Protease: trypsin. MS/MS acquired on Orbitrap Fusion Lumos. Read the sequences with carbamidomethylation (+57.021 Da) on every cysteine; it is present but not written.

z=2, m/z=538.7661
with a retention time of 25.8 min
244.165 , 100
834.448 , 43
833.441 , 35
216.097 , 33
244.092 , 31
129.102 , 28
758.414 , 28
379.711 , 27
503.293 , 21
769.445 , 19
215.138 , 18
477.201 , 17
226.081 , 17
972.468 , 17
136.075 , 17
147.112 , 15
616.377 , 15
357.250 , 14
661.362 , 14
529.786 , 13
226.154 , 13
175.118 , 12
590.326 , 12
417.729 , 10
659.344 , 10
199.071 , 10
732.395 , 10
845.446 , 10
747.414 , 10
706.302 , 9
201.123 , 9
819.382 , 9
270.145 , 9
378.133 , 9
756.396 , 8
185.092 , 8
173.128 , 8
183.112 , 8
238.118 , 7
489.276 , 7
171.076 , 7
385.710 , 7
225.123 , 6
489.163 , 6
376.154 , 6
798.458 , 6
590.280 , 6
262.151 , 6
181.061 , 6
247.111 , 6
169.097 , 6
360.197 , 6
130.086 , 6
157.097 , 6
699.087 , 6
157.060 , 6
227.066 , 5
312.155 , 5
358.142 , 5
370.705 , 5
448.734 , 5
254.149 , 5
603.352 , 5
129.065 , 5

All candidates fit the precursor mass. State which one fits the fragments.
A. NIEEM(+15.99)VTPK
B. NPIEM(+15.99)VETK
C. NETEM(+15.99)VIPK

The peptide is NETEM(+15.99)VIPK (C).

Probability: 0.99
Peak identities: y1-H2O at 129.102; y1-NH3 at 130.086; y1 at 147.112; a2 at 216.097; b2-H2O at 226.081; y2-H2O at 226.154; b2-NH3 at 227.066; b2 at 244.092; y2 at 244.165; y3 at 357.250; int(EM(+15.99)V-H2O) at 358.142; int(M(+15.99)VI) at 360.197; int(EM(+15.99)V) at 376.154; int(TEM(+15.99)) at 378.133; int(TEM(+15.99)V) at 477.201; y5 at 603.352; y6 at 732.395; y7-CH4SO at 769.445; y7 at 833.441